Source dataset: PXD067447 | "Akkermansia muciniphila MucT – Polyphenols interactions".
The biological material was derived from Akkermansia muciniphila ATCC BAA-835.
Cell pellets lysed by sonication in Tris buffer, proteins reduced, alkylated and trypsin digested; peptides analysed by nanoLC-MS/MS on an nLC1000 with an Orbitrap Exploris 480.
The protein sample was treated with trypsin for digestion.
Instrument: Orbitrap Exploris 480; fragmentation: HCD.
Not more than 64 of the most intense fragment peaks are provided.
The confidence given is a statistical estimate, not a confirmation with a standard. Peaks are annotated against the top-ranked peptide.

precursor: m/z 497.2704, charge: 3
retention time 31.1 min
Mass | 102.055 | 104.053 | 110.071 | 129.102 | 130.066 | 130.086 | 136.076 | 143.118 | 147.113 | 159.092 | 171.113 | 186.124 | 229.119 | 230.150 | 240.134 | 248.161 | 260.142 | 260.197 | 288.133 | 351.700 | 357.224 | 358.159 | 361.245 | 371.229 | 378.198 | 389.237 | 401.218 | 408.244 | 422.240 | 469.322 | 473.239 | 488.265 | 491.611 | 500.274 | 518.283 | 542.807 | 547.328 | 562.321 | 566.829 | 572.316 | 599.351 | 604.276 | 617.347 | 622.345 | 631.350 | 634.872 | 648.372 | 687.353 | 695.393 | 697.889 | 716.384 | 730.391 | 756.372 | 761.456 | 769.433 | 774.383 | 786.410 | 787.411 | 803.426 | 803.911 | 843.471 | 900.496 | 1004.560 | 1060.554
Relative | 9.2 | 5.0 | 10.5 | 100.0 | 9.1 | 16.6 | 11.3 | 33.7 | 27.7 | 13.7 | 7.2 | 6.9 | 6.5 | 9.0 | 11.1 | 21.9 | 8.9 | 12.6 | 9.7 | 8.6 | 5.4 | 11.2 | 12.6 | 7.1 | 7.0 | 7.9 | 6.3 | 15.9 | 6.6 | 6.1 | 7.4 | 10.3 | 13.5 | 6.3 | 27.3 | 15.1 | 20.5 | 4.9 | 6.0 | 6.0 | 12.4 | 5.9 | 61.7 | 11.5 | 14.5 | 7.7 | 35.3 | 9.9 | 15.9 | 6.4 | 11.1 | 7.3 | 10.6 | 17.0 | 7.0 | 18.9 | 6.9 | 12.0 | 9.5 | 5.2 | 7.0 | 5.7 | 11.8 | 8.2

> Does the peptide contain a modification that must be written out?
No reportable modification.

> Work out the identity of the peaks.
147.113 -> y1 +K, 260.197 -> y2 +L, 389.237 -> y3 +E, 518.283 -> y4 +E, 617.347 -> y5 +V, 1060.554 -> y10, 171.113 -> b2 +GI, 572.316 -> b6, 687.353 -> b7 +D, 774.383 -> b8 +S, 129.102 -> y1-H2O, 130.086 -> y1-NH3, 371.229 -> y3-H2O, 500.274 -> y4-H2O, 756.372 -> b8-H2O, 143.118 -> a2, 358.159 -> internal VEE, 102.055 -> imm(E), 104.053 -> imm(M)

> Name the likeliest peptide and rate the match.
GIMKAADSVVEELK
Confidence in the match: 99%
Other candidates: n/a
Apparently also in the isolation window: TKEKGWLTWITK, 3+, precursor 497.62. Ions: 230.150 -> b2, 248.161 -> y2, 361.245 -> y3, 547.328 -> y4, 648.372 -> y5, 730.391 -> b6, 761.456 -> y6, 843.471 -> b7, 1004.560 -> y8